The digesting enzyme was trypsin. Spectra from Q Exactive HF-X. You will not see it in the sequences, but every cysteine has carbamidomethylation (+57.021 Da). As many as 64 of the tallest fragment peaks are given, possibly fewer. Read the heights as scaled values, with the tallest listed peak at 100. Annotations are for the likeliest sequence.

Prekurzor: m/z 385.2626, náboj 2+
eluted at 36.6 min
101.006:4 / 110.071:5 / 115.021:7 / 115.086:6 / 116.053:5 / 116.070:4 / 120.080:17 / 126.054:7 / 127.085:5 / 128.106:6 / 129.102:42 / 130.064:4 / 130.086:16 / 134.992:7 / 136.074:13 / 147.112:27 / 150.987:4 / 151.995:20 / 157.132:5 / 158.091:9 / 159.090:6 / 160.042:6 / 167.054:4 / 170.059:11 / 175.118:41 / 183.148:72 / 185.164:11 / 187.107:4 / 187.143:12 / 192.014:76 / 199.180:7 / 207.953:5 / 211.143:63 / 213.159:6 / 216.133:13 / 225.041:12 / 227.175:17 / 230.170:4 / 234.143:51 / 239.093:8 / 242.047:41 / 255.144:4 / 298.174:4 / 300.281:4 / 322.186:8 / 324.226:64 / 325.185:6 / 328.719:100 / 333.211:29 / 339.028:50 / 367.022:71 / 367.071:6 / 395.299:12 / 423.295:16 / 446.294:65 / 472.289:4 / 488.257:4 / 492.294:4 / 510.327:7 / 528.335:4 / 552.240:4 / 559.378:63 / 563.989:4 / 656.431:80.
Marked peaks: 129.102 -> y1-H2O, 130.086 -> y1-NH3, 147.112 -> y1, 183.148 -> a2, 185.164 -> int. LV-CO, 211.143 -> b2, 213.159 -> int. LV, 216.133 -> y2-H2O, 234.143 -> y2, 324.226 -> b3, 328.719 -> y6(2+), 395.299 -> a4, 423.295 -> b4, 446.294 -> y4, 510.327 -> int. PLVIS, 559.378 -> y5, 656.431 -> y6
Peptide call: LPLVISK
Est. probability: 45%
Alternative assignments: IPLLVSK 20%; LPLLVSK 20%
Observed mass: 768.511 Da